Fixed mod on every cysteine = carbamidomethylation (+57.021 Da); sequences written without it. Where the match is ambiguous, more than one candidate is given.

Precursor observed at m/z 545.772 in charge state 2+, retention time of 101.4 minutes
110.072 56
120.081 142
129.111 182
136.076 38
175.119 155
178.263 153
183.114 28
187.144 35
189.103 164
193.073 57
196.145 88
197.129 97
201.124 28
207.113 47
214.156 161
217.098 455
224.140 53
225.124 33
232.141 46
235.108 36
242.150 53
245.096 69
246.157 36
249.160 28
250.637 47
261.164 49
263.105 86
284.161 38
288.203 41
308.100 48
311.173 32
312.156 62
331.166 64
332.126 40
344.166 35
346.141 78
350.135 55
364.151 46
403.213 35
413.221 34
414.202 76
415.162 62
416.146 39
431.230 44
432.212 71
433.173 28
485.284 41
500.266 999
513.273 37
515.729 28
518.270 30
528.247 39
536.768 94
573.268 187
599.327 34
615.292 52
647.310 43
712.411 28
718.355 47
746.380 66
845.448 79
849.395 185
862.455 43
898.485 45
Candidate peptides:
  QLSFDPPMR, near certain, 99%
Elemental formula: C48H75N13O14S
Monoisotopic mass: 1089.5277 Da
Backbone bonds with an ion: 5 of 8
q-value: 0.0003
From protein: Transport secretion system IV, VirB4 protein (virB4a, Q2K2D4)
Location: 539-547
Measured neutral mass: 1089.529 Da
Residues the ladder does not order: Q1-L2, S3-F4, P7-M8
Peaks accounted for: 120.081 (imm(F)), 175.119 (y1+), 183.114 (int. LS-H2O), 201.124 (int. LS), 207.113 (int. SF-CO), 214.156 (a2+), 217.098 (int. SF-H2O), 224.140 (b2-H2O+), 225.124 (b2-NH3+), 235.108 (int. SF), 242.150 (b2+), 250.637 (y4++), 263.105 (int. FD), 311.173 (b3-H2O+), 312.156 (b3-NH3+), 332.126 (int. SFD-H2O), 350.135 (int. SFD), 403.213 (y3+), 500.266 (y4+), 536.768 (p-H2O++), 573.268 (b5-H2O+), 615.292 (y5+), 849.395 (y7+)

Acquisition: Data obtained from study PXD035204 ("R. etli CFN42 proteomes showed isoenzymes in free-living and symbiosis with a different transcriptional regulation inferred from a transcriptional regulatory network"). Origin (species): Rhizobium etli CFN 42. Sample details: strain: CFN42; material: free-living cells; setting: free-living culture; time: 6 h growth; medium: minimal medium with ammonium chloride and succinate. The proteins underwent trypsin digestion. The fragmentation method was HCD, and the measurements were made on LTQ.